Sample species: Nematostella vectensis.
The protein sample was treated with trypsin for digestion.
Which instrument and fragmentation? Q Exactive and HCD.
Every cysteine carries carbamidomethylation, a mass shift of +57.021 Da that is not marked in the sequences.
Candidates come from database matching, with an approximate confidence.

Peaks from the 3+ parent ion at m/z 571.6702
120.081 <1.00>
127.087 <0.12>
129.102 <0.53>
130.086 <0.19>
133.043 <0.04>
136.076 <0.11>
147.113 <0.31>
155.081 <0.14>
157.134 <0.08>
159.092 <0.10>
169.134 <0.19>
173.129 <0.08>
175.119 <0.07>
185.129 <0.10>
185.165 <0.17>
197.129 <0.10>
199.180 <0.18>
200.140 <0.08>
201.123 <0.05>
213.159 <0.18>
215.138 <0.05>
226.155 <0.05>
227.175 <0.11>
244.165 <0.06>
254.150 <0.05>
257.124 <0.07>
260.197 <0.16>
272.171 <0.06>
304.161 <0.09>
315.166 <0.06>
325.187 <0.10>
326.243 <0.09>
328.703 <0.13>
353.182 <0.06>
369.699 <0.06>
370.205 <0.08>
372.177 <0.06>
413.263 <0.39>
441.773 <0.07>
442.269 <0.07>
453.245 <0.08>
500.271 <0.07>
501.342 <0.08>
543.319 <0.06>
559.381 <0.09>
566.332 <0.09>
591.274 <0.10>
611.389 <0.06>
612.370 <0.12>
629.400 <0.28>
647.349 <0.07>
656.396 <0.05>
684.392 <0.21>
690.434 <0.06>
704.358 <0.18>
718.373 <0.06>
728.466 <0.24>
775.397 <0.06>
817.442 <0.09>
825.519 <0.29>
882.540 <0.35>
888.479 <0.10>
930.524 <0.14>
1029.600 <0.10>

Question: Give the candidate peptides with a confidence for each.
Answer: IAKEEIFGPVQQLIK [near certain]

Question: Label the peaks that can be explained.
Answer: 120.081 imm F | 127.087 int. GP-CO | 129.102 y1-H2O | 130.086 y1-NH3 | 147.113 y1 | 155.081 int. GP | 157.134 a2 | 169.134 int. PV-CO | 185.129 b2 | 197.129 int. PV | 199.180 int. LI-CO | 200.140 int. AK | 227.175 int. LI | 254.150 int. GPV | 257.124 int. QQ | 260.197 y2 | 325.187 int. PVQ | 372.177 int. EEI | 413.263 y7++ | 441.773 y8++ | 442.269 b4 | 453.245 int. PVQQ | 500.271 int. KEEI | 501.342 y4 | 566.332 int. PVQQL | 612.370 y5-NH3 | 629.400 y5 | 656.396 a6 | 684.392 b6 | 728.466 y6 | 825.519 y7 | 882.540 y8 | 888.479 b8 | 1029.600 y9

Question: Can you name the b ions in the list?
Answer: b2, b4, b6 and b8.

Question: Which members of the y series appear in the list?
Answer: y1, y2, y4, y5, y6, y7, y8 and y9.

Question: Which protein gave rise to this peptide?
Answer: Aldehyde dehydrogenase domain-containing protein (NEMVEDRAFT_v1g181421, A7RSB4), residues 389 to 403 (other genes whose proteins hold it: 1).

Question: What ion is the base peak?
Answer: The signal at m/z 120.081 is annotated imm F: the immonium ion of phenylalanine.